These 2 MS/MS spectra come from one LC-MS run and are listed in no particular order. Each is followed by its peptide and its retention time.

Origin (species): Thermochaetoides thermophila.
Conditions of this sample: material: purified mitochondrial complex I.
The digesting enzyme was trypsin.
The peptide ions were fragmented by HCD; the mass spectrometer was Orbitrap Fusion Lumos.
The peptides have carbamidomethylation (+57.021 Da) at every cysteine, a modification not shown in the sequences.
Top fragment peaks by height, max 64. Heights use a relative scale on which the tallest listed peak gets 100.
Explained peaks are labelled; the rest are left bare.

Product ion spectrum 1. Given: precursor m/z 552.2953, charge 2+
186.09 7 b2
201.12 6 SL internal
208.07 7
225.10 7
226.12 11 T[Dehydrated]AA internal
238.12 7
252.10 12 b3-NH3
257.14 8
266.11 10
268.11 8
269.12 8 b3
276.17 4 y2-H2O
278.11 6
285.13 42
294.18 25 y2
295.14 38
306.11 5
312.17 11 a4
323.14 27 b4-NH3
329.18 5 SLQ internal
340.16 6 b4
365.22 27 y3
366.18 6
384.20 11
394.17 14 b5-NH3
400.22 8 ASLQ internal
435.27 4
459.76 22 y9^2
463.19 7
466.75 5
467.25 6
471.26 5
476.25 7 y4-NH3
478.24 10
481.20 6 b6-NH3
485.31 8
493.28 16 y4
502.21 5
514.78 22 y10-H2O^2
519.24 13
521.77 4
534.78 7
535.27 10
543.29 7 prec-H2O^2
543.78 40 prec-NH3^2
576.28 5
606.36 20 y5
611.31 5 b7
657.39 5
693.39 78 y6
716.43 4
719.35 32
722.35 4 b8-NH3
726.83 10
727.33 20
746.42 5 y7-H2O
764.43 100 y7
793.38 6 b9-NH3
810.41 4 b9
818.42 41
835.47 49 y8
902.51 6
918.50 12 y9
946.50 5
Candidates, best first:
  GQT[Dehydrated]AASLQAFK: very likely, 85%
RT (min): 31.2

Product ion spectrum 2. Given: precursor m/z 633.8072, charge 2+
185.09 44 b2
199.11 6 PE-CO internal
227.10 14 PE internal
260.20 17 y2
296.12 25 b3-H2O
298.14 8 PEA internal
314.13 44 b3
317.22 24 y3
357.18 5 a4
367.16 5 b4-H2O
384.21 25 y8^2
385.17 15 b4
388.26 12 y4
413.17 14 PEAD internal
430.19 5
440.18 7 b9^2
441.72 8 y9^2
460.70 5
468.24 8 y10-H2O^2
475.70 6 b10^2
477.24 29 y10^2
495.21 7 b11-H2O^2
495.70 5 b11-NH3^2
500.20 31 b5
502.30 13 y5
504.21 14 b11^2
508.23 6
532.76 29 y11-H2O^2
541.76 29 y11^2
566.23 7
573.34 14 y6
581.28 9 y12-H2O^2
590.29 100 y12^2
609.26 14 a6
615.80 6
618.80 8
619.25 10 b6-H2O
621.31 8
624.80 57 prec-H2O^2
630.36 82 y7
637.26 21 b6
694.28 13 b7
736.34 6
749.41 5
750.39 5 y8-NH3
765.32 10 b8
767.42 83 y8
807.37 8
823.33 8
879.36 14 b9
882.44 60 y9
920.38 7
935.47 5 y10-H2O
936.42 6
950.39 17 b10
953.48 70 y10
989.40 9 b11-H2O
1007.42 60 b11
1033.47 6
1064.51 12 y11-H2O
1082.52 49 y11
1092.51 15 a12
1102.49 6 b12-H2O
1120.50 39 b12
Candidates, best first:
  SPEADHGANAGLK: near certain, 99%
RT (min): 25.1